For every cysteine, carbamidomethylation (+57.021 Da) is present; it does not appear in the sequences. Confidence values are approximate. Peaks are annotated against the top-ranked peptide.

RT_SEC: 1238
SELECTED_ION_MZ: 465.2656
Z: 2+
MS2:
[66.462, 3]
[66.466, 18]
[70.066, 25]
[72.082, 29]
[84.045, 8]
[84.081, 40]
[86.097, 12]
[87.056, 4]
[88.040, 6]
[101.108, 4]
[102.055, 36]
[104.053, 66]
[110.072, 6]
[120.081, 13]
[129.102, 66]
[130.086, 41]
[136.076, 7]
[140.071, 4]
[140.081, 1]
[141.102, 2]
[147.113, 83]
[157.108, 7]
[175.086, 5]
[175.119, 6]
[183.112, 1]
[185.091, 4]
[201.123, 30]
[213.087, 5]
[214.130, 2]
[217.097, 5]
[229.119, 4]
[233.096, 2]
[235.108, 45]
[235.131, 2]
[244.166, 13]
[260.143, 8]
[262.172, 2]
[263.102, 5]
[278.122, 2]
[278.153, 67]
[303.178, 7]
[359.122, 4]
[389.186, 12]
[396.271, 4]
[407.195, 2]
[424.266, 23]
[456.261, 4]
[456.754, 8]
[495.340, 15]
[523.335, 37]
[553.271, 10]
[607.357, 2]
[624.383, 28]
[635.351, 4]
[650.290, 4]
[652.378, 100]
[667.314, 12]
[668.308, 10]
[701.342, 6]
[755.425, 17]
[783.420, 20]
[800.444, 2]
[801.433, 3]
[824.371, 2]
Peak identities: imm(P) at 70.066, imm(V) at 72.082, imm(E-H2O) at 84.045, imm(K-NH3) at 84.081, imm(L/I) at 86.097, imm(K) at 101.108, imm(E) at 102.055, imm(M) at 104.053, y1-H2O+ at 129.102, y1-NH3+ at 130.086, y1+ at 147.113, internal VE-CO at 201.123, b2+ at 214.130, internal VE at 229.119, y2-H2O+ at 260.143, b5++ at 262.172, y2+ at 278.153, y3-H2O+ at 389.186, a4+ at 396.271, y3+ at 407.195, b4+ at 424.266, prec-H2O++ at 456.261, prec-NH3++ at 456.754, a5+ at 495.340, b5+ at 523.335, a6+ at 624.383, b6-NH3+ at 635.351, b6+ at 652.378, a7+ at 755.425, b7+ at 783.420
Candidate sequences:
- RGPLVEMK [0.99]
Molecular formula: C40H72N12O11S | Monoisotopic mass: 928.5164 Da | Bond coverage: 5 of 7 | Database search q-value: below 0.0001 | Protein: Small ribosomal subunit protein uS2 (rpsB, Q1D1H9) | Position in protein: 282-289 | Protein's organism: Myxococcus xanthus | Measured neutral mass: 928.517 Da | Stretches of unproven order: R1-G2, P3-L4

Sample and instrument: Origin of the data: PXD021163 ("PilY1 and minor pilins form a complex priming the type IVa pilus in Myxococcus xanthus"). Organism: Myxococcus xanthus DK 1622. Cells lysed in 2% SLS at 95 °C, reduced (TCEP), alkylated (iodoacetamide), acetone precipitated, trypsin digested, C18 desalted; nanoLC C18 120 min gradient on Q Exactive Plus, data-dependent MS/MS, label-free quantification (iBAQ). Recorded for this sample: strain: DK1622 derivative. The digest was prepared with trypsin.